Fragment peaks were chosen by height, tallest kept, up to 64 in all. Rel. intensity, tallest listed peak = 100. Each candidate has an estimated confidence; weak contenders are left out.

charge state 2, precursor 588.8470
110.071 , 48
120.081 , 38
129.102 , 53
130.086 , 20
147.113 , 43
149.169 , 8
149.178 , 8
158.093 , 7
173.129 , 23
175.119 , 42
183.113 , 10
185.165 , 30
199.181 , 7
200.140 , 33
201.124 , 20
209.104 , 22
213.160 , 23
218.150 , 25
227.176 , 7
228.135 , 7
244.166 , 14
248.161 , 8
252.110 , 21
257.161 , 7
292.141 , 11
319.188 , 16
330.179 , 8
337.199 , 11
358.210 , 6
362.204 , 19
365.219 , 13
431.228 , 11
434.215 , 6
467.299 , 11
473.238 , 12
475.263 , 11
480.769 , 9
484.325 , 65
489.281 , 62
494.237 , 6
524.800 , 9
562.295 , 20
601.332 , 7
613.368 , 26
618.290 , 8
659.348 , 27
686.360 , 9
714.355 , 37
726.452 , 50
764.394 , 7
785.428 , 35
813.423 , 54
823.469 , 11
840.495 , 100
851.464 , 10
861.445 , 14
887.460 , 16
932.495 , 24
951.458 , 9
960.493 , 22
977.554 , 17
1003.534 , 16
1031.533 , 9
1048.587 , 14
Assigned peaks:
110.071	Imm-H
158.093	y1-NH3
175.119	y1
183.113	b2-NH3
185.165	int IV-CO
200.140	b2
209.104	int AH
213.160	int IV
228.135	int NL
252.110	int HN
257.161	y2-NH3
319.188	b3-H2O
337.199	b3
434.215	b4-NH3
467.299	y4-NH3
480.769	y8-NH3++
484.325	y4
489.281	y8++
494.237	int HNLE
524.800	y9++
613.368	y5
726.452	y6
823.469	y7-NH3
840.495	y7
977.554	y8
1048.587	y9
Possible identities:
  KAHNLEPIVR | 99%
Modified residues: none
Molecular formula: C52H89N17O14
Monoisotopic mass: 1175.6775 Da
Matched intensity: 49%
From protein: RNA-binding protein, YhbY family (HMPREF0397_1142, D5RD57)
Taxon: Fusobacterium nucleatum
Neutral mass: 1175.679 Da
Residues whose order the peaks leave open: P7-V9
Probably co-isolated: VNRESGAVFAK, 2+, precursor 589.32. Ions: y1 147.113, y2 218.150, y3 365.219, b7 714.355, b8 813.423, b9 960.493, b10 1031.533

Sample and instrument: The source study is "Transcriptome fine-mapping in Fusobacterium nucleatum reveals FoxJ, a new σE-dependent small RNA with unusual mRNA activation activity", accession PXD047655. Taxon: Fusobacterium nucleatum subsp. nucleatum ATCC 23726. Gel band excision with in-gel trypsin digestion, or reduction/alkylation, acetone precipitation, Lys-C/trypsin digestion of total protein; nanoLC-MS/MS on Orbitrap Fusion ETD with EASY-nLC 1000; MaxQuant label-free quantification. Sample details: strain: ATCC 23726; material: cells; genome: NZ_CP028109.1. Digest: trypsin. The instrument in this experiment was Orbitrap Fusion; ions were fragmented by HCD.